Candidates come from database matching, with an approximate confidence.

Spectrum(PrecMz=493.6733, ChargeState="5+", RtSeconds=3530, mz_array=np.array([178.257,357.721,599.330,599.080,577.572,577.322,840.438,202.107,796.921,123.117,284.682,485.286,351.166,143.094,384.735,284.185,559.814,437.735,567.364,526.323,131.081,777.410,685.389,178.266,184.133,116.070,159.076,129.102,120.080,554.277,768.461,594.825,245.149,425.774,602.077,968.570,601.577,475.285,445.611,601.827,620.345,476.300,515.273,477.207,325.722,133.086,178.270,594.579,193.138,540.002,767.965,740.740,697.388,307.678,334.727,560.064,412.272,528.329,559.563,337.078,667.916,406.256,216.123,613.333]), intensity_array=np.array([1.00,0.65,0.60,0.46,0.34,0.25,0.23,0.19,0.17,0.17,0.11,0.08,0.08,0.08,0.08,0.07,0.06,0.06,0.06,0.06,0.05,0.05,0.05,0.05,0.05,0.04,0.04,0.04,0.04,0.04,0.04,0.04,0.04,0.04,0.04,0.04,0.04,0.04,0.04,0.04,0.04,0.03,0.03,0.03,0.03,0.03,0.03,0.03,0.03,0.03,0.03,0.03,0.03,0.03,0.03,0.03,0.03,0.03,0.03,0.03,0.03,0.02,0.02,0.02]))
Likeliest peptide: ASAEELRQRLAPLAEDVRGNLR (0.60)
Observed mass: 2463.330 Da
Marked peaks: 131.08 -> a2, 159.08 -> b2, 357.72 -> y6 2+, 515.27 -> y9 2+, 613.33 -> b11 2+, 620.35 -> y11 2+

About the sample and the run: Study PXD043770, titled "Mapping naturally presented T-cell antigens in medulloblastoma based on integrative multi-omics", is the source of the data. The sample was taken from Homo sapiens. Sample conditions: material: brain tumor tissue; clinical group: medulloblastoma; extract: HLA class II immunoprecipitation (Tü39 and L243). Prep note: protease digestion skipped. The spectra come from Orbitrap Fusion Lumos, and fragmentation was by HCD.